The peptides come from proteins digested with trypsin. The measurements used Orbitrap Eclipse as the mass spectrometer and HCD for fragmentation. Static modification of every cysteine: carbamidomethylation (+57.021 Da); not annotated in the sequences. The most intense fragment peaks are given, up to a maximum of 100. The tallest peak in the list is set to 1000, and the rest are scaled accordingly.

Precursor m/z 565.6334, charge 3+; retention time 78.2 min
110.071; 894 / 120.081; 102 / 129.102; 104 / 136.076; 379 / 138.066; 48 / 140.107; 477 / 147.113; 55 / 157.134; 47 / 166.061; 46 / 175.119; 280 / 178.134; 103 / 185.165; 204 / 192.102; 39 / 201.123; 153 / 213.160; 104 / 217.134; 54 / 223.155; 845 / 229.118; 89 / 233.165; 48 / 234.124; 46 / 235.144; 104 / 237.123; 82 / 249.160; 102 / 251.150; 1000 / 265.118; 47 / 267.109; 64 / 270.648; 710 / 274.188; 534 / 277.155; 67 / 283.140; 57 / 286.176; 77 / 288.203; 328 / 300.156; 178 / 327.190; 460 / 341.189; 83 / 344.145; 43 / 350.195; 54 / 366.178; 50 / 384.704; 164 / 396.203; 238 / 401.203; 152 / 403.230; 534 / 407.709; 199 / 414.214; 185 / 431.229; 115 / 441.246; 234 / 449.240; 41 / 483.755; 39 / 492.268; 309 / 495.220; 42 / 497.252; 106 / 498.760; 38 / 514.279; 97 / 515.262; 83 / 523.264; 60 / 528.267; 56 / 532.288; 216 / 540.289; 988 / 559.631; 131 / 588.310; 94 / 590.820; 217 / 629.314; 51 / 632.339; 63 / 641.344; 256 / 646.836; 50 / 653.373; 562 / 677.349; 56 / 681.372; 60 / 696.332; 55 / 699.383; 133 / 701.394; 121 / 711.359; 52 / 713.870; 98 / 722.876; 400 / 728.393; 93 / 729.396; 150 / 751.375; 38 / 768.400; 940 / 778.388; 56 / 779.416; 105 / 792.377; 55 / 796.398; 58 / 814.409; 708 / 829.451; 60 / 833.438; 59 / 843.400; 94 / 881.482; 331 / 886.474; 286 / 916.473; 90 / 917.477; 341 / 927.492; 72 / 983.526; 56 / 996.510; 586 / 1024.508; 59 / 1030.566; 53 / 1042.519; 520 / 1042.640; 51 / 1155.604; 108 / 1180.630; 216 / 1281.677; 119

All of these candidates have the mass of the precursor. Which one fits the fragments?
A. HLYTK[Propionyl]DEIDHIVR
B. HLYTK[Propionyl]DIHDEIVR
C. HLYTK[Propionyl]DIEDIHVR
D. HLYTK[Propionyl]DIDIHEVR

HLYTK[Propionyl]DIDIHEVR, choice D.

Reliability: probable
Fragment matches:
251.15	b2
540.29	y4
768.40	y6
110.07	immonium H
223.16	a2
270.65	y4^2
814.41	b6
996.51	y8
653.37	y5
274.19	y2
403.23	y3
1042.52	b8
327.19	y5^2
722.88	y11^2
136.08	immonium Y
881.48	y7
175.12	y1
641.34	y10^2
396.20	b3-H2O
441.25	y7^2
590.82	y9^2
1180.63	y9
407.71	b6^2
414.21	b3
300.16	int(K[Propionyl]D)
384.70	y6^2
201.12	int(DI-CO)
401.20	int(TK[Propionyl]D)
699.38	b5
559.63	precursor-H2O^3
1281.68	y10
431.23	int(YTK[Propionyl]-H2O)
1155.60	b9
497.25	b4-H2O
779.42	y12^2
249.16	int(LY-CO)
713.87	y11-H2O^2
229.12	int(DI)
341.19	b5-H2O^2
515.26	b4
237.12	int(YT-CO)
286.18	int(TK[Propionyl])
927.49	b7
277.16	int(LY)
267.11	int(HE)
632.34	y10-H2O^2
681.37	b5-H2O
523.26	y4-NH3
1024.51	b8-H2O
796.40	b6-H2O
528.27	int(K[Propionyl]DID)
350.20	b5^2
711.36	b11^2
366.18	int(DIH)
646.84	b10^2
265.12	int(YT)
344.15	int(DID)
495.22	int(DIHE)
449.24	int(YTK[Propionyl])
498.76	y8^2
751.38	y6-NH3